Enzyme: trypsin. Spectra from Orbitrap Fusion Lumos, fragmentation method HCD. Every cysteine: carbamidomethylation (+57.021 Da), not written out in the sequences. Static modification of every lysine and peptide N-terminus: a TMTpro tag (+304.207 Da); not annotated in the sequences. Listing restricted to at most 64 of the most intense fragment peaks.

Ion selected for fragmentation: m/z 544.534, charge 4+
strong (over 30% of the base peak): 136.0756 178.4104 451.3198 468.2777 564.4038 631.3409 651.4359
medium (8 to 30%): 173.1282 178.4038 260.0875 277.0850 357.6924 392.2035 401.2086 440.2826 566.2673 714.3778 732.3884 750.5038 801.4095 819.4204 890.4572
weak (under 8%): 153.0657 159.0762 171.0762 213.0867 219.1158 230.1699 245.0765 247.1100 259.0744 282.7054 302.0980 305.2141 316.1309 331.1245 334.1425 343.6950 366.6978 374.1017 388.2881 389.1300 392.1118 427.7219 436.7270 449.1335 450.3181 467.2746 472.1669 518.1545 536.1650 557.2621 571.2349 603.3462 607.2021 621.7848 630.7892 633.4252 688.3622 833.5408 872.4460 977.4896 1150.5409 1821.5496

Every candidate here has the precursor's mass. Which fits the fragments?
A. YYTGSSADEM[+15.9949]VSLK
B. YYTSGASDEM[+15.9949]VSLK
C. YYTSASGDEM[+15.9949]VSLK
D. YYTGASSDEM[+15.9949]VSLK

C, namely YYTSASGDEM[+15.9949]VSLK.

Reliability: confident
Marked peaks:
- 451.3198: y1
- 564.4038: y2
- 282.7054: y2^2+
- 651.4359: y3
- 750.5038: y4
- 468.2777: b1
- 631.3409: b2
- 732.3884: b3
- 819.4204: b4
- 890.4572: b5
- 977.4896: b6
- 633.4252: y3-H2O
- 833.5408: y5-CH4SO
- 714.3778: b3-H2O
- 801.4095: b4-H2O
- 872.4460: b5-H2O
- 440.2826: a1
- 603.3462: a2
- 159.0762: int SA
- 219.1158: int M[+15.9949]V-CO
- 245.0765: int DE
- 247.1100: int M[+15.9949]V
- 259.0744: int EM[+15.9949]-H2O
- 260.0875: int SGD
- 277.0850: int EM[+15.9949]
- 302.0980: int GDE
- 316.1309: int M[+15.9949]VS-H2O
- 331.1245: int ASGD
- 334.1425: int M[+15.9949]VS
- 374.1017: int DEM[+15.9949]-H2O
- 389.1300: int SGDE
- 392.1118: int DEM[+15.9949]
- 449.1335: int GDEM[+15.9949]
- 136.0756: imm Y
- 305.2141: cleaved tag